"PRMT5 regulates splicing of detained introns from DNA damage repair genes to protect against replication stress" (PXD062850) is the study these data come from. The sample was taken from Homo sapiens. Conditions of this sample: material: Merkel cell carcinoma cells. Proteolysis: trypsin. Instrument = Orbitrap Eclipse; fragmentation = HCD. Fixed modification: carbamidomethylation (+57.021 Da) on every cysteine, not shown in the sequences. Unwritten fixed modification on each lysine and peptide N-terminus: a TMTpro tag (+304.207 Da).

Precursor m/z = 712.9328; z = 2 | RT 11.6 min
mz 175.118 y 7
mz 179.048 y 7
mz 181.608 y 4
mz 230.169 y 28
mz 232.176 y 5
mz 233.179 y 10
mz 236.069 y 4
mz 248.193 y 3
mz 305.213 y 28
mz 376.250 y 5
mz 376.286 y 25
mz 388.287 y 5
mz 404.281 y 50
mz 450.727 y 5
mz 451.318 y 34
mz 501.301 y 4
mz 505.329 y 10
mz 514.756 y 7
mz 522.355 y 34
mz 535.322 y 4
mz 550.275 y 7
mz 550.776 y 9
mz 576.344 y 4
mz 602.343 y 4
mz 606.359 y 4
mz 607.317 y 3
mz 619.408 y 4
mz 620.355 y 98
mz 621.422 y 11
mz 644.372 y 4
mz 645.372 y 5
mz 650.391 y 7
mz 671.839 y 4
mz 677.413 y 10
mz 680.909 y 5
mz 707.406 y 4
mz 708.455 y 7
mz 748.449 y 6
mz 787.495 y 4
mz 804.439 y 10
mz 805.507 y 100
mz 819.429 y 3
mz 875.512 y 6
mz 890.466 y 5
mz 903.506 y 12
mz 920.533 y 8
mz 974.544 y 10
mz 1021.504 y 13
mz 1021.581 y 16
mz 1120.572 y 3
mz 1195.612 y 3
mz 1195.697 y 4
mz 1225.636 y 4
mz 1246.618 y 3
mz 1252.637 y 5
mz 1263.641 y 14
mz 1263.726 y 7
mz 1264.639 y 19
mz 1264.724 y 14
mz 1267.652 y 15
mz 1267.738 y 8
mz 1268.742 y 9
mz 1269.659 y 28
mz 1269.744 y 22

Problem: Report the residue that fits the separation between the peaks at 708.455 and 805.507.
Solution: Gap 97.052: proline (P), residue mass 97.053.

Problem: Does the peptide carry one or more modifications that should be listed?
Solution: None to report.

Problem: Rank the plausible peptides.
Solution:
#1 VTDPSVAK (99%)

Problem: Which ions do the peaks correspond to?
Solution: 305.213 [tag ion] | 376.286 [a1] | 404.281 [b1] | 451.318 [y1] | 505.329 [b2] | 522.355 [y2] | 602.343 [b3-H2O] | 620.355 [b3] | 621.422 [y3] | 708.455 [y4] | 787.495 [y5-H2O] | 804.439 [b5] | 805.507 [y5] | 875.512 [a6] | 903.506 [b6] | 920.533 [y6] | 974.544 [b7] | 1021.581 [y7]
Probably co-isolated: VMATTGGTNLR/2 at m/z 712.89, with 175.118 [y1] | 535.322 [b2] | 606.359 [b3] | 707.406 [b4] | 819.429 [y8] | 890.466 [y9] | 1021.504 [y10]